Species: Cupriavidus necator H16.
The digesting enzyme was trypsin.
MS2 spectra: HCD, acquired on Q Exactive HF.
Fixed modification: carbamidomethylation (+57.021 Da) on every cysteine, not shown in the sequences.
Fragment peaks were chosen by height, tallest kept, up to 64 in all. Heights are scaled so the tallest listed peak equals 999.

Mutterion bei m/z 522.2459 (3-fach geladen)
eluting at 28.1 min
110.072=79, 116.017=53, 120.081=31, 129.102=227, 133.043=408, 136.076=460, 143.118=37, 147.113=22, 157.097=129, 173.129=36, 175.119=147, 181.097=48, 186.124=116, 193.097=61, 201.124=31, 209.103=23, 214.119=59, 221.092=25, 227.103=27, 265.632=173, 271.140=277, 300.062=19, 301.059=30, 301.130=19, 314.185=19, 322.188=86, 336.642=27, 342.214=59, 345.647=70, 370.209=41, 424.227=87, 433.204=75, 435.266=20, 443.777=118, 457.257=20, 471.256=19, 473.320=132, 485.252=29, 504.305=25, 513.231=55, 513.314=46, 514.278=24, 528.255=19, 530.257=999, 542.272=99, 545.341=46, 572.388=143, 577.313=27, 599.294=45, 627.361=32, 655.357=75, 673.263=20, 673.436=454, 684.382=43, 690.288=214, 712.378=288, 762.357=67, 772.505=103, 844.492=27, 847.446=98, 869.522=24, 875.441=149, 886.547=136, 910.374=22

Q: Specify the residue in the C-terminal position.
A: The residue is arginine (R).

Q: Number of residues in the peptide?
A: Its length is 13 residues.

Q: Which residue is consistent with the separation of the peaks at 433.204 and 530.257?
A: Gap of 97.053 observed, consistent with residue mass 97.053 for proline (P).

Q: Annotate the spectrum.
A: y1 175.119; y3 433.204; y4 530.257; y4^2+ 265.632; y5 690.288; y5^2+ 345.647; y7 910.374; b3 322.188; b4 485.252; b5 542.272; b6 655.357; b7 712.378; b8 875.441; y4-NH3 513.231; y5-NH3 673.263; y5-H2O^2+ 336.642; a4 457.257; a5 514.278; a6 627.361; a7 684.382; a8 847.446; internal-YG-CO 193.097; internal-AH 209.103; internal-YG 221.092; internal-PE 227.103; internal-HY 301.130; imm H 110.072; imm C(cam) 133.043; imm Y 136.076

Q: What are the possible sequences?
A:
#1 IAHYGIGYCPEER: secure, 99%